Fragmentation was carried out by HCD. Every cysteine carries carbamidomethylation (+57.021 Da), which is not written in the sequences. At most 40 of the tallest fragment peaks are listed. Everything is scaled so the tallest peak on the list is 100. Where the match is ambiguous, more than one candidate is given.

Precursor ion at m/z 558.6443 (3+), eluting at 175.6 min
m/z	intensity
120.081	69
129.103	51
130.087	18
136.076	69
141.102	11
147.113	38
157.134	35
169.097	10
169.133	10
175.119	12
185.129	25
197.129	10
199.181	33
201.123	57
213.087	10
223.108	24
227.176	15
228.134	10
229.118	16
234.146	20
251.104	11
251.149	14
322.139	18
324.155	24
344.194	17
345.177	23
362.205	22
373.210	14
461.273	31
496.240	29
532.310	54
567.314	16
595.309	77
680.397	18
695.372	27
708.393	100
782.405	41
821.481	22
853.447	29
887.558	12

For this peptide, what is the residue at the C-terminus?
Lysine, i.e. K.

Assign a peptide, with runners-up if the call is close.
PPETAVLLASYAVQSK
Probability correct: 0.99

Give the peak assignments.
{"708.39": "b7", "595.31": "b6", "136.08": "Y immonium", "532.31": "y5", "129.10": "y1-H2O", "782.41": "y7", "147.11": "y1", "157.13": "internal-LA-CO", "199.18": "internal-LL-CO", "461.27": "y4", "853.45": "y8", "496.24": "b5", "695.37": "y6", "185.13": "internal-LA", "223.11": "internal-SY-CO", "324.16": "b3", "345.18": "y3-NH3", "821.48": "b8", "362.21": "y3", "234.15": "y2", "130.09": "y1-NH3", "322.14": "internal-ASY", "680.40": "a7", "344.19": "y3-H2O", "567.31": "a6", "227.18": "internal-LL", "251.10": "internal-SY", "228.13": "internal-VQ"}

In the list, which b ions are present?
b3, b5, b6, b7 and b8.

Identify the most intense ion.
At m/z 708.393 the ion is b7, which denotes the first 7 residues (PPETAVL), charge 1+.